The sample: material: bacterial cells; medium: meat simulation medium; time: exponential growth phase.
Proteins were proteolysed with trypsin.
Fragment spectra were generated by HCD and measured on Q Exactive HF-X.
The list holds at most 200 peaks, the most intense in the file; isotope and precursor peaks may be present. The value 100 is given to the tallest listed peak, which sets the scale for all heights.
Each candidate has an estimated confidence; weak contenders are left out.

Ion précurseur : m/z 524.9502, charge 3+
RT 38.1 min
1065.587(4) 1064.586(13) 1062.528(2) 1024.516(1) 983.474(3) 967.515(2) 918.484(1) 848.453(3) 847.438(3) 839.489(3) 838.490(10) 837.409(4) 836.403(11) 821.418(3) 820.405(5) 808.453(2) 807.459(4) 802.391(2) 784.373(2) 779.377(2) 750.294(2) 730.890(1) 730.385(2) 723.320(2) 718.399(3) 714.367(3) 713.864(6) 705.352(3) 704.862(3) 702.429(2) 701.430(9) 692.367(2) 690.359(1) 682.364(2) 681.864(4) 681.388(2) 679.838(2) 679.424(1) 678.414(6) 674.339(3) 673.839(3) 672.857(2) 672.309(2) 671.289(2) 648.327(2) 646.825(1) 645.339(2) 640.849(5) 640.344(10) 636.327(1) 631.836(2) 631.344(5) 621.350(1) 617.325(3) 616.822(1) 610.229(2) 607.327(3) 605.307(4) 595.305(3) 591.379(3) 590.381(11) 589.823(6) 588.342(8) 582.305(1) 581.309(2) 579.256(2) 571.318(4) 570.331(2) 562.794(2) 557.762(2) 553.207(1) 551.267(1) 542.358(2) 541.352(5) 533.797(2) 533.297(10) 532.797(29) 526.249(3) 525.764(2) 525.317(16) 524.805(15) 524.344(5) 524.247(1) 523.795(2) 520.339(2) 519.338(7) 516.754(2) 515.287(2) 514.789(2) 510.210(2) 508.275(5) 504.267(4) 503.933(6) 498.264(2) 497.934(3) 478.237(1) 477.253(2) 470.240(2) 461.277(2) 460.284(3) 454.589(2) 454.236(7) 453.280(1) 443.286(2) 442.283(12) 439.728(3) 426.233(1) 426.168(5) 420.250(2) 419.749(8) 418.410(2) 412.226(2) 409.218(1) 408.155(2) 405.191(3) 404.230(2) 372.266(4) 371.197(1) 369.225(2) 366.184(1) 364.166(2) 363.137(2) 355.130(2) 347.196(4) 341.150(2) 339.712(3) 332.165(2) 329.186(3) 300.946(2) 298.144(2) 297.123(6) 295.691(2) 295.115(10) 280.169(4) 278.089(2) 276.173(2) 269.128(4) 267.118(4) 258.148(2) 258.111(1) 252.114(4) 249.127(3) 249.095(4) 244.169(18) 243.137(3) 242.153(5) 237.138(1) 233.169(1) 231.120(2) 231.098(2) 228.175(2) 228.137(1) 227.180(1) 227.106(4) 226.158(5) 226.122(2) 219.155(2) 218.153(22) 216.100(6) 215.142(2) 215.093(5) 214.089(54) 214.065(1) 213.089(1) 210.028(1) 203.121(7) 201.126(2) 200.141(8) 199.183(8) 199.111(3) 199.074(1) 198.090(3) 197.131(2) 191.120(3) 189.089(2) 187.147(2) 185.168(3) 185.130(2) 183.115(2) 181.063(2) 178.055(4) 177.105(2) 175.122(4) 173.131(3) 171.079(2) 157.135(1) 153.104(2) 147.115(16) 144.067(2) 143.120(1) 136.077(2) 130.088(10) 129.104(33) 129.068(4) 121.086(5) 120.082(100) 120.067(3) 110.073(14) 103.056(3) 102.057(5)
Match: LINHADDGFAFKPK
Assignment confidence: high, 99%
Modified residues: none; Monoisotopic mass: 1571.8096 Da; Cleavages seen: 11 of 13; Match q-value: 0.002; Protein: Phospho-N-acetylmuramoyl-pentapeptide-transferase (mraY, A0ABM9UYR9); Position in protein: 102-115; Order not fixed by the main ion series: H4-A5
Labelled peaks:
  147.115 y1+
  244.169 y2+
  372.266 y3+
  519.338 y4+
  590.381 y5+
  295.691 y5++
  369.225 y6++
  1024.516 y9+
  616.822 y11++
  673.839 y12++
  730.385 y13++
  227.180 b2+
  779.377 b7+
  836.403 b8+
  983.474 b9+
  713.864 b13++
  129.104 y1-H2O+
  130.088 y1-NH3+
  226.158 y2-H2O+
  704.862 b13-H2O++
  705.352 b13-NH3++
  199.183 a2+
  366.184 int(FAF)
  110.073 imm(H)
  120.082 imm(F)
  121.086 imm(F) M+1
  520.339 y4+ M+1
  674.339 y12++ M+1
  714.367 b13++ M+1
  730.890 y13++ M+1
  837.409 b8+ M+1
Probably mixed in: FM[Oxidation]TNPEHIQIEAK (3+, m/z 525.27): y2+ 218.153, b2+ 295.115, y3+ 347.196, y4+ 460.284, b4+ 510.210, y5+ 588.342, y6+ 701.430, y7+ 838.490, y9+ 1064.586